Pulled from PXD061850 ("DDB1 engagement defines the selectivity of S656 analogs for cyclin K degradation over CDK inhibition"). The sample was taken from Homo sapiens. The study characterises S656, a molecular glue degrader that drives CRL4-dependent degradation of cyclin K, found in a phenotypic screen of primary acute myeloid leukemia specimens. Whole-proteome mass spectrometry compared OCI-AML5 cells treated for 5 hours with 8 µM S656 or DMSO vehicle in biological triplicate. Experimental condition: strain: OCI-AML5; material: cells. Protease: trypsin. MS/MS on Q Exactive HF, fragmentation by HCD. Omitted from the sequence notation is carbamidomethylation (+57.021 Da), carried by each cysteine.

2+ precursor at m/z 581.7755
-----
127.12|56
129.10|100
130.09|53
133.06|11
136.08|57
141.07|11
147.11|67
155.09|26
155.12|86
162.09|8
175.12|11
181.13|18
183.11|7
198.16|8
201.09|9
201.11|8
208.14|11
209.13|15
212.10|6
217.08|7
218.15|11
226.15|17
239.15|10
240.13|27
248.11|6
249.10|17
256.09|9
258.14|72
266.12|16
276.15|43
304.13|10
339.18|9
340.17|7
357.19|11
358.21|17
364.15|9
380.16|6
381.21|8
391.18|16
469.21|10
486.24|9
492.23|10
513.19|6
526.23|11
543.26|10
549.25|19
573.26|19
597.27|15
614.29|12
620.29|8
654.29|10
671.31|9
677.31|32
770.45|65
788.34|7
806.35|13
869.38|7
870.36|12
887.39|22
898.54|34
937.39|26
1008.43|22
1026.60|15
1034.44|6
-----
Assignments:
y1+: 147.11
y2+: 276.15
y3+: 391.18
y4+: 492.23
y5+: 549.25
y6+: 620.29
y7+: 677.31
y8+: 806.35
y9+: 937.39
y10+: 1008.43
b1+: 155.12
b2+: 226.15
b3+: 357.19
b4+: 486.24
b5+: 543.26
b6+: 614.29
b7+: 671.31
b9+: 887.39
y1-H2O+: 129.10
y1-NH3+: 130.09
y2-H2O+: 258.14
y5-H2O++: 266.12
y8-H2O+: 788.34
b2-H2O+: 208.14
b2-NH3+: 209.13
b3-H2O+: 339.18
b3-NH3+: 340.17
b4-NH3+: 469.21
b5-NH3+: 526.23
b6-NH3+: 597.27
b7-NH3+: 654.29
b9-H2O+: 869.38
b9-NH3+: 870.36
a1+: 127.12
a2+: 198.16
p-NH3++: 573.26
int. TD: 217.08
Interpretation: (+26.02)-KAMEGAGTDEK (confidence 90%)
Error: +2.5 ppm
Bond coverage: 10 of 10
Source protein: Annexin A6 (ANXA6, P08133)
Location: 446-456
Protein's organism: Homo sapiens
Observed mass: 1161.536 Da